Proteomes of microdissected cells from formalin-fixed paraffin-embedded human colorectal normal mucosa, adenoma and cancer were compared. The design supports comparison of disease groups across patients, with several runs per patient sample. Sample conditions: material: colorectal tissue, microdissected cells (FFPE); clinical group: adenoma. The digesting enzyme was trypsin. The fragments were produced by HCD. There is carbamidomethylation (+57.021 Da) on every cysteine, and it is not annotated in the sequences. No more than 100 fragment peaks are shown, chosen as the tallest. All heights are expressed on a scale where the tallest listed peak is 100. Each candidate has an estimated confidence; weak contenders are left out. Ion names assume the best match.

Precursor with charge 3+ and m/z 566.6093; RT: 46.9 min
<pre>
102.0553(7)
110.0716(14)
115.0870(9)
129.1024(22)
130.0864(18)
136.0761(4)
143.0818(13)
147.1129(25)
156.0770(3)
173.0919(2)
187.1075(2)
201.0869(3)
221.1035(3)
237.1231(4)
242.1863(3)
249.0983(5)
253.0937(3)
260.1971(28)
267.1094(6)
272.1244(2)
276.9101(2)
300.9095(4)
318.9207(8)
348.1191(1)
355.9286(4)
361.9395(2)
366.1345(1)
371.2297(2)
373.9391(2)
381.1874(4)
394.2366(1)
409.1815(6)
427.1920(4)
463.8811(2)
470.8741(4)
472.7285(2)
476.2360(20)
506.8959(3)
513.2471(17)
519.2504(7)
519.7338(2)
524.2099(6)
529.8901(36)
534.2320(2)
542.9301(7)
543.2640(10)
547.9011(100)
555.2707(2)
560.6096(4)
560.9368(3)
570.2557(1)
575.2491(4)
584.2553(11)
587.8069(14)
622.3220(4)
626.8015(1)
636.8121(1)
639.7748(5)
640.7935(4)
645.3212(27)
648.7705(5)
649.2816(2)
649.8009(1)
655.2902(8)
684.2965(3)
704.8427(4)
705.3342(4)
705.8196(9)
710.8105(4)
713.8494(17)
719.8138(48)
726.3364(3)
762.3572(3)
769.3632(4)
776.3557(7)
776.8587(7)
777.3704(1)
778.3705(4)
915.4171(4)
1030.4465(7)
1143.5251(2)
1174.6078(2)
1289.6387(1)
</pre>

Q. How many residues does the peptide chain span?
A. 15 residues.

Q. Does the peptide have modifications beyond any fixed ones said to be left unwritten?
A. Yes: deamidation on N5.

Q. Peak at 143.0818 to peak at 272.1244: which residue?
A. The step is 129.0426; glutamate (E) has residue mass 129.0426 and matches it.

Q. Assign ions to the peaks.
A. y1 +K = 147.11; y2 +I = 260.20; y6++ = 394.24; y10 = 1174.61; y10++ = 587.81; y11 +N(deam) = 1289.64; y11++ = 645.32; y12++ +H = 713.85; y12+++ = 476.24; y13++ +E = 778.37; y13+++ = 519.25; y14+++ +A = 542.93; b2 +AA = 143.08; b3 +E = 272.12; b4 +H = 409.18; b5 +N(deam) = 524.21; b10++ = 534.23; b12++ +IE = 655.29; b13++ +E = 719.81; b14++ +I = 776.36; y1-H2O = 129.10; y1-NH3 = 130.09; y2-H2O = 242.19; y3-H2O = 371.23; y11-NH3++ = 636.81; y12-H2O++ = 704.84; y12-NH3++ = 705.33; y13-H2O++ = 769.36; b13-H2O++ = 710.81; a2 = 115.09; a4 = 381.19; prec-H2O+++ = 560.61; prec-NH3+++ = 560.94; AE-CO internal = 173.09; AE internal = 201.09; EH-H2O internal = 249.10; HN(deam) internal = 253.09; EH internal = 267.11; immonium E = 102.06; immonium H = 110.07; y14+++ M+1 = 543.26; b14++ M+1 = 776.86

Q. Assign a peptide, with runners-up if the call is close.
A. AAEHN(deam)GNSERIEEIK
Conf.: almost certain, 99%